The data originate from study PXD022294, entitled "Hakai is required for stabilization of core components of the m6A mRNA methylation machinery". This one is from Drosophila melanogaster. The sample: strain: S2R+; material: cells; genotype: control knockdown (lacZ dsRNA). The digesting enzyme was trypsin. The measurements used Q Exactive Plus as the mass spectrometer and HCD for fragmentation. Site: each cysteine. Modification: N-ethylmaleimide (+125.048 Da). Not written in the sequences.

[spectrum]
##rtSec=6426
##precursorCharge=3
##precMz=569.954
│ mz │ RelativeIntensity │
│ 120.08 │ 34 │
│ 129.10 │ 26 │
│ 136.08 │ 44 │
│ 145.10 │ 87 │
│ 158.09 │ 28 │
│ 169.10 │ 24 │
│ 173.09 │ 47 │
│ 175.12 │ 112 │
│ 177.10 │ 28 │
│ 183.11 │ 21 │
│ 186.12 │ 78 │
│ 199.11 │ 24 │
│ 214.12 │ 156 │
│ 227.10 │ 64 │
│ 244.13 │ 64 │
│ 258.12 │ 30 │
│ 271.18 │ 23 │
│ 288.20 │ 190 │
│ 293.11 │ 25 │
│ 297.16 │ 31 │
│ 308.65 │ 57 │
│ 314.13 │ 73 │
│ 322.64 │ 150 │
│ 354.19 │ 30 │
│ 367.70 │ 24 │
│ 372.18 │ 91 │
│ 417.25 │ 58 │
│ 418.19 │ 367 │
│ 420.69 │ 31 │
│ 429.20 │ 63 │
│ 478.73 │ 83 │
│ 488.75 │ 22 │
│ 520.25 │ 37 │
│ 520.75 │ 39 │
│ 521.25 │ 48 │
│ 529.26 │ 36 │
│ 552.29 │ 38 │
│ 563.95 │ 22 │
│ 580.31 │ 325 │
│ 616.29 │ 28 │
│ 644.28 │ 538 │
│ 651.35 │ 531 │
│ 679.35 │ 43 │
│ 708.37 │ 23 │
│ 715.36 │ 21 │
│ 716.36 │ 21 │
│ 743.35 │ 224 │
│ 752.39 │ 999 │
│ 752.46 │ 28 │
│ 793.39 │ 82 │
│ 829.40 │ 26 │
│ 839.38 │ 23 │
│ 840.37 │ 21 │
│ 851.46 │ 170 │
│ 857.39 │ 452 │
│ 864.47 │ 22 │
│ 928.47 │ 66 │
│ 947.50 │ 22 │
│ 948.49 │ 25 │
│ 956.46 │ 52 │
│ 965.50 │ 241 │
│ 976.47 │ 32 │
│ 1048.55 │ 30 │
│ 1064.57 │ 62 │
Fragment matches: 175.12 = y1 +R; 288.20 = y2 +L; 417.25 = y3 +E; 580.31 = y4 +Y; 651.35 = y5 +A; 752.39 = y6 +T; 851.46 = y7 +V; 965.50 = y8 +N; 1064.57 = y9 +V; 418.19 = b3 +RM[+15.9949]N; 258.12 = b4^2 +P; 644.28 = b5 +E; 322.64 = b5^2; 743.35 = b6 +V; 372.18 = b6^2; 857.39 = b7 +N; 429.20 = b7^2; 956.46 = b8 +V; 478.73 = b8^2; 529.26 = b9^2 +T; 158.09 = y1-NH3; 271.18 = y2-NH3; 367.70 = y6-H2O^2; 947.50 = y8-H2O; 354.19 = b3-CH4SO; 314.13 = b5-NH3^2; 679.35 = b6-CH4SO; 793.39 = b7-CH4SO; 839.38 = b7-H2O; 840.37 = b7-NH3; 420.69 = b7-NH3^2; 520.25 = b9-H2O^2; 520.75 = b9-NH3^2; 616.29 = a5; 715.36 = a6; 829.40 = a7; 928.47 = a8; 563.95 = precursor-H2O^3; 145.10 = int TA-CO; 173.09 = int TA; 186.12 = int VN-CO; 199.11 = int PE-CO; 214.12 = int VN; 227.10 = int PE; 293.11 = int YE; 136.08 = imm(Y); 521.25 = b9-NH3^2+i
Match: RM[+15.9949]NPEVNVTAYELR (0.99)
Modified residues: oxidation on M2
Calculated monoisotopic mass: 1706.8410 Da
Bond coverage: 11 of 13
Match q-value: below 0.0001
From protein: E1 ubiquitin-activating enzyme (Uba1, Q8T0L3)
Taxon: Drosophila melanogaster
Precursor neutral mass: 1706.840 Da
Residues whose order the peaks leave open: R1-N3